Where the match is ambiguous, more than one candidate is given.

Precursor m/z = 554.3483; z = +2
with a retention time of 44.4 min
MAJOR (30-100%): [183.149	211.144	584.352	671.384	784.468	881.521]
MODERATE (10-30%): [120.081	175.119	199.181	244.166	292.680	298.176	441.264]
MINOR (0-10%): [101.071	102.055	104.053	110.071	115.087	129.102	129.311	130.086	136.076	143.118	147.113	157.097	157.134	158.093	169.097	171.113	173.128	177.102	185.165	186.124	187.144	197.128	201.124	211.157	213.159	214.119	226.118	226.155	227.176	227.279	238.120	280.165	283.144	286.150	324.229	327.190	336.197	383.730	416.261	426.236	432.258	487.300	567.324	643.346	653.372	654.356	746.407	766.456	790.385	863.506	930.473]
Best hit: LLPLSPAGLAR
Certainty: 0.99
Explained intensity: 82%
Bonds covered: 7 of 10
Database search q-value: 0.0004
Neutral mass: 1106.682 Da
What each peak is: 143.118 int. GL-CO, 158.093 y1-NH3, 169.097 int. PA, 171.113 int. GL, 173.128 int. LS-CO, 175.119 y1, 183.149 int. LP-CO, 199.181 a2, 201.124 int. LS, 211.144 int. LP, 226.118 int. PAG, 227.176 b2, 280.165 int. PLS-H2O, 292.680 y6 2+, 298.176 int. PLS, 324.229 b3, 327.190 y7-H2O 2+, 336.197 y7 2+, 383.730 y8-H2O 2+, 416.261 y4, 432.258 y9-H2O 2+, 441.264 y9 2+, 487.300 y5, 567.324 y6-NH3, 584.352 y6, 653.372 y7-H2O, 654.356 y7-NH3, 671.384 y7, 766.456 y8-H2O, 784.468 y8, 863.506 y9-H2O, 881.521 y9

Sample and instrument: Digest: trypsin. Fragmentation technique: HCD.